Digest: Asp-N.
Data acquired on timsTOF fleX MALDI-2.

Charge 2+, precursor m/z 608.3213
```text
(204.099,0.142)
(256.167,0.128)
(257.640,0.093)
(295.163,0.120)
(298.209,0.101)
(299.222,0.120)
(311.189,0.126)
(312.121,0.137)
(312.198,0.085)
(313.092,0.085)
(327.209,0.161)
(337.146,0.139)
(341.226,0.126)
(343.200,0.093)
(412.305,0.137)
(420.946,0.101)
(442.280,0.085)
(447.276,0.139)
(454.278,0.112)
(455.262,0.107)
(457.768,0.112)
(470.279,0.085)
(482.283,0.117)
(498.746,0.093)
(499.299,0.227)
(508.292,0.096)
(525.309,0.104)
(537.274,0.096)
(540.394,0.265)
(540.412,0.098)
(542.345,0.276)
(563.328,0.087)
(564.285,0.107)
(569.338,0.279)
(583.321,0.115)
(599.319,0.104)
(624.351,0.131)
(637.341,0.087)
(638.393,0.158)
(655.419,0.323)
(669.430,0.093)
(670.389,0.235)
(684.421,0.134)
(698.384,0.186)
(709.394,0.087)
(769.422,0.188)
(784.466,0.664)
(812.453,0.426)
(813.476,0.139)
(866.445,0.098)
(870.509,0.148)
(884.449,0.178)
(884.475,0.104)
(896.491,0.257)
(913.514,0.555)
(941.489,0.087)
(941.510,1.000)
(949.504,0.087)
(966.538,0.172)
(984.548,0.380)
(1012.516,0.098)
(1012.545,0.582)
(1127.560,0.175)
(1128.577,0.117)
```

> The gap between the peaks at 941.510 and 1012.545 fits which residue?
The gap comes to 71.035. The residue that fits is alanine (A), residue mass 71.037.

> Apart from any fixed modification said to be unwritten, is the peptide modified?
Modifications to report: none.

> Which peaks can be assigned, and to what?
{"y2 +NA": 204.099, "b3 +DKV": 343.200, "b4 +R": 499.299, "b7 +ALE": 812.453, "b8 +E": 941.510, "b9 +A": 1012.545, "a7": 784.466, "a8": 913.514, "a9": 984.548, "p-H2O 2+": 599.319}

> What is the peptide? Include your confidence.
DKVRALEEANA
Assignment confidence: secure

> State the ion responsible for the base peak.
The m/z 941.510 peak is b8, meaning the first 8 residues (DKVRALEE), charge 1+.

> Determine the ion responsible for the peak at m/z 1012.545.
For m/z 1012.545, the assignment is b9: the first 9 residues (DKVRALEEA), charge 1+.